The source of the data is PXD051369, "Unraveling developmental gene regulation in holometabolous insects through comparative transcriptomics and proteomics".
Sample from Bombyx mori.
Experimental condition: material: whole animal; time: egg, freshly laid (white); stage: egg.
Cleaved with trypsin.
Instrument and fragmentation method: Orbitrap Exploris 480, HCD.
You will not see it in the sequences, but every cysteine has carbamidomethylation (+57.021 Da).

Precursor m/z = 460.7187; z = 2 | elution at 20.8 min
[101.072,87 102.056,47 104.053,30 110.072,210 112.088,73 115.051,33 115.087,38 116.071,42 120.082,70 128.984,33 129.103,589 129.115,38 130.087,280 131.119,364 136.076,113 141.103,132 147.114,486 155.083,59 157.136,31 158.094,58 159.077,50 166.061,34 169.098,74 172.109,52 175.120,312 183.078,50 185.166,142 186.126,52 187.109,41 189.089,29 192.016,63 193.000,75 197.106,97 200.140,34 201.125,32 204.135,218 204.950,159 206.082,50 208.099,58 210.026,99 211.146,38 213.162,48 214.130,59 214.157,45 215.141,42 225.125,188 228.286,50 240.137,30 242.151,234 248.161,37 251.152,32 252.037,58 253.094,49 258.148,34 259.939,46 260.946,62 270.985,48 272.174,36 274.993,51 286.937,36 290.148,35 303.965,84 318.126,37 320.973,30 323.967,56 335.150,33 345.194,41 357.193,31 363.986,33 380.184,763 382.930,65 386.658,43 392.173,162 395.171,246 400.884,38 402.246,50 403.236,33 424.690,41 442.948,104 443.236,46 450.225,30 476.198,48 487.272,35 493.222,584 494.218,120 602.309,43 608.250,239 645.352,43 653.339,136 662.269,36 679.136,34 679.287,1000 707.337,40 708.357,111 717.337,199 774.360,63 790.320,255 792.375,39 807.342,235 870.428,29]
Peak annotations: y1 +R 175.120; y2 +C 335.150; y3 +G 392.173; y4 +T 493.222; y5 +D 608.250; y6 +A 679.287; y7 +Q 807.342; b2 +IQ 242.151; y1-NH3 158.094; y2-NH3 318.126; y4-NH3 476.198; y7-NH3 790.320; y7-H2O++ 395.171; b2-NH3 225.125; a2 214.157; immonium Q 101.072; immonium R-NH3 112.088; immonium R 129.115
Proposed peptide: IQADTGCR - 99%
Modified residues: only the fixed ones | Molecular formula: C35H61N13O14S | Monoisotopic mass: 919.4182 Da | Mass error: +5.1 ppm | Share of listed intensity explained: 35% | Bonds covered: 7 of 7 | Order taken from the database: none